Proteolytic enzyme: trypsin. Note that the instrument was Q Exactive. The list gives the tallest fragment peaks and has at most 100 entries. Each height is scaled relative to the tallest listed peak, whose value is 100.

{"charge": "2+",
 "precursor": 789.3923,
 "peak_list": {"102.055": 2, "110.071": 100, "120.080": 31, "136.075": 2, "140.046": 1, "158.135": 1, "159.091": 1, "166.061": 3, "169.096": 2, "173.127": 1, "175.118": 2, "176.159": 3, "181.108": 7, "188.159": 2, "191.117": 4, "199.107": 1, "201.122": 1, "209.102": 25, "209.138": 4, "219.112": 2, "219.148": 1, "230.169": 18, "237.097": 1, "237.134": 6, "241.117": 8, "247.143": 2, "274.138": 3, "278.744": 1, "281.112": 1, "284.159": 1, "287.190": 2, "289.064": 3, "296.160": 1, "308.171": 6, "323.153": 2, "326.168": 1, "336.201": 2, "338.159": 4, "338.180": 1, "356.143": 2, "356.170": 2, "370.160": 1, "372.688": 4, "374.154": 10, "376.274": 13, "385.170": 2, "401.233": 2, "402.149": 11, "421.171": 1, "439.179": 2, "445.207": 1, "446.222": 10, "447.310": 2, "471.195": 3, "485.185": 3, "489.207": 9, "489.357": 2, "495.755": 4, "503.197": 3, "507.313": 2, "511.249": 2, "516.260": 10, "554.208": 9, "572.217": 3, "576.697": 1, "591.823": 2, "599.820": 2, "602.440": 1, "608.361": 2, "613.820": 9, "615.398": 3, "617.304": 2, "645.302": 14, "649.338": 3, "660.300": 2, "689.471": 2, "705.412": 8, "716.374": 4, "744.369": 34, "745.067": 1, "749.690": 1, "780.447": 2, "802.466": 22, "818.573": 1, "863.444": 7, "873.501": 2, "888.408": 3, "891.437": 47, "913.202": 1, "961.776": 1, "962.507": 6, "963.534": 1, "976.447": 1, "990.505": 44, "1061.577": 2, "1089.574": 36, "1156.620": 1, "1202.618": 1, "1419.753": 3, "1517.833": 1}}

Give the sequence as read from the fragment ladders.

Precursor at m/z 789.3923 and 2+, hence neutral mass 1576.770 Da.

Stepping through the b ions from the N-terminus, beginning from a proton (1.007):
b1 287.190: +286.183 = G with the terminal +229.16
b2 401.233: +114.043 = N
b3 516.260: +115.027 = D
b4 645.302: +129.042 = E
b5 744.369: +99.067 = V
b6 891.437: +147.068 = F
b7 990.505: +99.068 = V
b8 1089.574: +99.069 = V
Last b ion to MH+ minus water: 470.19 = an open gap

Reading, N- to C-terminus: (tmt)-GNDEVFVV<gap 470.19> (unresolved stretches are given as masses).

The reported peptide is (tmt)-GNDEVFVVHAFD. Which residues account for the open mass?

470.19 = HAFD (calculated 470.191)
Its calculated mass is 1576.772 Da, and the precursor gives 1576.770.

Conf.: secure
Peak identities:
  102.055 E immonium
  110.071 H immonium
  120.080 F immonium
  181.108 internal HA-CO
  191.117 internal AF-CO
  209.102 internal HA
  209.138 internal VH-CO
  219.112 internal AF
  219.148 internal VF-CO
  230.169 cleaved tag
  237.134 internal VH
  247.143 internal VF
  281.112 y2
  287.190 b1
  308.171 internal VHA
  336.201 internal VVH
  356.170 internal HAF
  401.233 b2
  471.195 y4-H2O
  489.207 y4
  516.260 b3
  613.820 b9 2+
  617.304 a4
  645.302 b4
  649.338 b10 2+
  716.374 a5
  744.369 b5
  863.444 a6
  891.437 b6
  962.507 a7
  990.505 b7
  1061.577 a8
  1089.574 b8